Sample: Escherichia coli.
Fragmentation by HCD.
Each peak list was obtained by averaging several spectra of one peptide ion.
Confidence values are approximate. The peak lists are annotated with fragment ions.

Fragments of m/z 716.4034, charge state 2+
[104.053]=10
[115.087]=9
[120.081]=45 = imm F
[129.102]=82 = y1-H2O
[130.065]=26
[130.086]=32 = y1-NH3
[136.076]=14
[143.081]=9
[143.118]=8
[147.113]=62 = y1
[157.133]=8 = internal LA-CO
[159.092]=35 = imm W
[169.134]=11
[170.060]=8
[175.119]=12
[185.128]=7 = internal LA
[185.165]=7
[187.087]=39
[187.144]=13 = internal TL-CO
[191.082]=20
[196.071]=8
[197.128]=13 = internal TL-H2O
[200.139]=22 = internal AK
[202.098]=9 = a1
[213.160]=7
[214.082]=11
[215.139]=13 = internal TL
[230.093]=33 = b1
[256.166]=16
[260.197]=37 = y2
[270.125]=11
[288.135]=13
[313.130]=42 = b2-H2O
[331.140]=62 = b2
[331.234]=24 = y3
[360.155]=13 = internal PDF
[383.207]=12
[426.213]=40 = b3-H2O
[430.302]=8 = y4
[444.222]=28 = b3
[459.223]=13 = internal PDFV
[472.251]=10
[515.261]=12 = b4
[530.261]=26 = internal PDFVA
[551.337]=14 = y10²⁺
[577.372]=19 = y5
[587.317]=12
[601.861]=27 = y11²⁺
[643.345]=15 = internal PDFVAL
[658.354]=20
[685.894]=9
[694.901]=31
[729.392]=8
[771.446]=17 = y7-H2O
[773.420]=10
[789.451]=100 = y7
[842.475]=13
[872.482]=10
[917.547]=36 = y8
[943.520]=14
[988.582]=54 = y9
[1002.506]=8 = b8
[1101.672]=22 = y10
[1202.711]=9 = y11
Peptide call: [Carbamyl]-WTLAKPDFVALK
Match confidence: 99%
Chemical formula: C69H106N16O17; Calculated monoisotopic mass: 1430.7922 Da; Intensity explained: 72%; Species: Escherichia coli